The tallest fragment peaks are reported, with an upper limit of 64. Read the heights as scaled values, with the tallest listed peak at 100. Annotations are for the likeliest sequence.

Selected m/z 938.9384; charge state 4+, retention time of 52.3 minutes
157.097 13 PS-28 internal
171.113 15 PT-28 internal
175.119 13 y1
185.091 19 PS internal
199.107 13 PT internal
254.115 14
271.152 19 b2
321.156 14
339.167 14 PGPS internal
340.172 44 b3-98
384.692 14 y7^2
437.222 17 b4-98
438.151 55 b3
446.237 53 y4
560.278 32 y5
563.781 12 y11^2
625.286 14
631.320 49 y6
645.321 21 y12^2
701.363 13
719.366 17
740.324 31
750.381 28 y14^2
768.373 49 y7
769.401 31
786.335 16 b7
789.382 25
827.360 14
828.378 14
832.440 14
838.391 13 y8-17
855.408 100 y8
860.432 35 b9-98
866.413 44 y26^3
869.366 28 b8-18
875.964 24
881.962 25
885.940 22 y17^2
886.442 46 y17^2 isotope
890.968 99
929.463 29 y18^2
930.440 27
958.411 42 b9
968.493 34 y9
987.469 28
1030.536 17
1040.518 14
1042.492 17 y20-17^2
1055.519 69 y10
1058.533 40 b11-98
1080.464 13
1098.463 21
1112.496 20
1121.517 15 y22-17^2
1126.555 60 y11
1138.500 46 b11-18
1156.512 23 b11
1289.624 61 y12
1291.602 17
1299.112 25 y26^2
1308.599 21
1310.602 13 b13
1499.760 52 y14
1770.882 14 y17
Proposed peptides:
1. NRS(+79.97)PPPGTAPTPGPSSAQDSPSSPIYASISHANPSSR, 0.99
Calculated mass: 3751.7228 Da
Mass error: +0.5 ppm
Share of listed intensity explained: 72%
Bonds covered: 19 of 36
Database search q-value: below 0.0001
Protein's organism: Mus musculus
Observed mass: 3751.724 Da

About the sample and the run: The sample was obtained from Mus musculus. Proteins were digested with trypsin. Data were collected with HCD fragmentation on Orbitrap Fusion Lumos.